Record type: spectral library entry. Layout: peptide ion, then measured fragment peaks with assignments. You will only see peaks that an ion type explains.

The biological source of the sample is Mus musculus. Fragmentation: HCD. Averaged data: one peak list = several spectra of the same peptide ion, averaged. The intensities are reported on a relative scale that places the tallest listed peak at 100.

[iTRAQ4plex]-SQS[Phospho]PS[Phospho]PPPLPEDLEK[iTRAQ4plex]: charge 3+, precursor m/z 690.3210
145.110 10 tag ion
167.118 8 int PP-CO
195.112 8 int PP
199.107 24 int PE-CO
227.103 18 int PE
232.141 3 b1+
291.215 54 y1+
308.198 6 int PPL
342.129 24 int PED
360.201 9 b2+
402.247 13 y2-H2O+
405.251 10 int PPPL
420.257 28 y2+
428.731 3 y6-H2O++
429.223 42 b3-H3PO4+
437.736 52 y6++
455.216 3 int LPED
533.342 39 y3+
584.253 3 int PEDLE
591.330 32 y9++
639.857 14 y10++
648.367 48 y4+
693.270 80 b5-H3PO4+
777.410 24 y5+
790.317 17 b6-H3PO4+
791.334 3 b6-H3PO4+ M+1
856.453 3 y6-H2O+
874.462 100 y6+
987.549 8 y7+
1084.604 12 y8+
1097.520 4 b9-H3PO4+
Estimated confidence: 99%

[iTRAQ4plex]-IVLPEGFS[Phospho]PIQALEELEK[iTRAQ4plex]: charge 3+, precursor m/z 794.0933
101.071 14 immonium Q
120.081 35 immonium F
145.108 26 tag ion
172.107 9 int QA-CO
183.149 20 int LP-CO
200.103 9 int QA
211.144 10 int LP
215.139 9 int LE-CO
230.199 9 a1+
243.133 10 int LE
258.193 18 b1+
259.091 8 int EE
284.123 5 int PEG
291.216 85 y1+
313.186 4 int IQA
339.203 12 int PIQ
357.262 52 b2+
372.175 10 int LEE
402.246 16 y2-H2O+
410.243 3 int PIQA
420.257 42 y2+
442.350 13 a3+
470.346 100 b3+
533.344 41 y3+
543.301 13 y8-H2O++
644.373 14 y4-H2O+
662.386 38 y4+
696.445 18 b5+
697.440 11 b5+ M+1
753.464 21 b6+
773.407 12 y5-H2O+
791.427 52 y5+
904.512 38 y6+
969.546 17 b8-H3PO4+
975.549 44 y7+
1086.592 16 y8-NH3+
1103.604 25 y8+
1179.686 12 b10-H3PO4+
Estimated confidence: 99%

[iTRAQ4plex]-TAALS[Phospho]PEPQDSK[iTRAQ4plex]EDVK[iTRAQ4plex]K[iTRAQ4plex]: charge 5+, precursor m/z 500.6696
145.109 8 tag ion
246.156 5 b1+
291.215 10 y1+
317.195 6 b2+
331.744 55 y3++
341.146 7 int PQD
360.237 5 a3+
388.231 31 b3+
422.599 21 y7+++
460.942 9 y8+++
461.273 9 y8+++ M+1
481.076 5 precursor-H3PO4^5
481.274 4 precursor-H3PO4^5 M+1
503.626 11 y9+++
535.978 100 y10+++
570.339 17 b5-H3PO4+
604.307 4 int DSK[iTRAQ4plex]E
633.395 7 y7++
662.478 3 y3+
690.907 9 y8++
746.418 4 y9-NH3++
796.435 8 b7-H3PO4+
803.463 4 y10++
Estimated confidence: 99%

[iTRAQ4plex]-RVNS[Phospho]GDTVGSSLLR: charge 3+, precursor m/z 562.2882
175.119 8 y1+
257.664 4 b3++
292.175 11 b4-H3PO4++
320.682 3 b5-H3PO4++
378.200 29 b6-H3PO4++
401.292 3 y3+
427.187 29 b6++
428.723 19 b7-H3PO4++
468.706 31 b7-H2O++
477.711 12 b7++
478.255 11 b8-H3PO4++
488.319 8 y4+
506.770 7 b9-H3PO4++
527.239 3 b8++
529.629 89 precursor-H3PO4+++
555.759 3 b9++
556.285 13 precursor-H2O+++
575.352 13 y5+
576.345 2 y5+ M+1
614.360 3 y6-H2O+
632.372 100 y6+
731.441 20 y7+
755.383 3 b6-H3PO4+
832.486 14 y8+
853.372 3 b6+
856.440 7 b7-H3PO4+
936.411 6 b7-H2O+
954.420 4 b7+
1004.536 4 y10+
Estimated confidence: 99%

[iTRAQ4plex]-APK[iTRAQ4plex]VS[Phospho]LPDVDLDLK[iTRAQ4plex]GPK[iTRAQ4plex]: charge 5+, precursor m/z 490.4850
145.109 23 tag ion
188.152 15 a1+
194.637 4 y2++
201.124 18 int DL-CO
213.087 20 int PD
215.103 4 int DV
216.147 16 b1+
229.118 7 int DL
291.215 17 y1+
293.202 7 b3++
312.156 3 int PDV
342.737 11 b4++
344.145 4 int DLD
359.247 34 y4++
377.247 34 b5-H3PO4++
388.268 15 y2+
415.789 92 y5++
427.183 10 int PDVD
433.789 68 b6-H3PO4++
445.289 36 y3+
473.303 76 y6++
501.316 7 int DLK[iTRAQ4plex]
529.845 39 y7++
539.829 100 b8-H3PO4++
578.352 6 y8-H2O++
587.358 33 y8++
588.815 23 b8++
636.893 6 y9++
638.356 5 b9++
646.877 40 b10-H3PO4++
684.463 4 b4+
695.865 9 b10++
717.486 3 y4+
753.491 4 b5-H3PO4+
866.573 5 b6-H3PO4+
Estimated confidence: 99%